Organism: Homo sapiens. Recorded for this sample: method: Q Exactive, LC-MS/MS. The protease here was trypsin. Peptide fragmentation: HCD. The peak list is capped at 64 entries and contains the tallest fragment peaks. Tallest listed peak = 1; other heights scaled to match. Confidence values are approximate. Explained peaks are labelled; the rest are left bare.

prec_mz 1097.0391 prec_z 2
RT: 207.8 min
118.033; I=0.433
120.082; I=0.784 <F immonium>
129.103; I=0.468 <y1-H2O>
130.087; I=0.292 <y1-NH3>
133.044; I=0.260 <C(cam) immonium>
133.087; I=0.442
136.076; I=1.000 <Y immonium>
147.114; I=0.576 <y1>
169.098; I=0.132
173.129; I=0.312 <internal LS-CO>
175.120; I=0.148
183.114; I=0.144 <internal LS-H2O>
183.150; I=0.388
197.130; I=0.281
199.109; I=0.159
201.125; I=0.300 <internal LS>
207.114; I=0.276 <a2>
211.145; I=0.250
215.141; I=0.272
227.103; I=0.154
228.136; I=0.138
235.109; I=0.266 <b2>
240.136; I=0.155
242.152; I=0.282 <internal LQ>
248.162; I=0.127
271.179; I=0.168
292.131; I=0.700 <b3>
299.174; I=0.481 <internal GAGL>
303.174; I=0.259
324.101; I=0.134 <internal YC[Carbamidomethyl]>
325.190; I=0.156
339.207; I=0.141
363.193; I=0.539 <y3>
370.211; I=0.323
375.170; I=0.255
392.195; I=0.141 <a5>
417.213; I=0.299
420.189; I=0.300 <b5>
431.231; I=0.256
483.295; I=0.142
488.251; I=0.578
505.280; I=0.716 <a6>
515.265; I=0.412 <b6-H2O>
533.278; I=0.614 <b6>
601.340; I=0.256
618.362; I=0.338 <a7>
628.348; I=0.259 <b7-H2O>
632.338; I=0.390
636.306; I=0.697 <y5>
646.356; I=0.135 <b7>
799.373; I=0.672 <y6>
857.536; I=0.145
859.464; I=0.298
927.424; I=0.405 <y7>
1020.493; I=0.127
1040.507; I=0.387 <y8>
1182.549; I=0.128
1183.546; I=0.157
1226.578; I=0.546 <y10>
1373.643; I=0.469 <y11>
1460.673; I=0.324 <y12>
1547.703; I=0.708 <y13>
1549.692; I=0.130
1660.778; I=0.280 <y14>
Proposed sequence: AYGAGLLSSFGELQYC[Carbamidomethyl]LSEK [99%]
Molecular formula: C98H149N23O32S | Monoisotopic mass: 2192.0460 Da | Precursor error: +8.1 ppm | Intensity explained: 66% | Cleavages seen: 14 of 19 | Protein match: Phenylalanine-4-hydroxylase (PAH, P00439) | Residues: 342-361 | Organism: Homo sapiens